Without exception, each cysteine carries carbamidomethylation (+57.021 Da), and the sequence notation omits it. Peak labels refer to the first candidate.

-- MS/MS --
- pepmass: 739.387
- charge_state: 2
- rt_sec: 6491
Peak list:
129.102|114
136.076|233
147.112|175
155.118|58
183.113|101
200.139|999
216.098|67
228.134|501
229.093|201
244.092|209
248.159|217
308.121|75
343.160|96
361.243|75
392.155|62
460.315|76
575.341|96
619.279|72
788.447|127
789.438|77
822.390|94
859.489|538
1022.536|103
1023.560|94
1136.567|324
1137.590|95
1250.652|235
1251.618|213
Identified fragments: y1-H2O = 129.102, imm. Y = 136.076, y1 = 147.112, a2 = 200.139, b2 = 228.134, internal NN = 229.093, y2 = 248.159, y3 = 361.243, internal NNY = 392.155, y4 = 460.315, y5 = 575.341, b5 = 619.279, y7 = 788.447, y8 = 859.489, y9 = 1022.536, y11 = 1250.652
Peptide matches:
1. NLNNYANVDVITK: 99%
Modifications: none
Calculated monoisotopic mass: 1476.7573 Da
Explained intensity: 72%
Bonds covered: 9 of 12
Protein: Acetyl-coa carboxylase (ACC, B5YMF5)
Order not fixed by the main ion series: N1-L2, N7-V8

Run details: Sample conditions: organism: Thalassiosira pseudonana; strain: CCMP1335; material: whole cells; treatment: zinc added (no cobalt); time: log phase; medium: EDTA-buffered trace metal seawater medium. The proteins had been digested by trypsin. Measured on Q Exactive.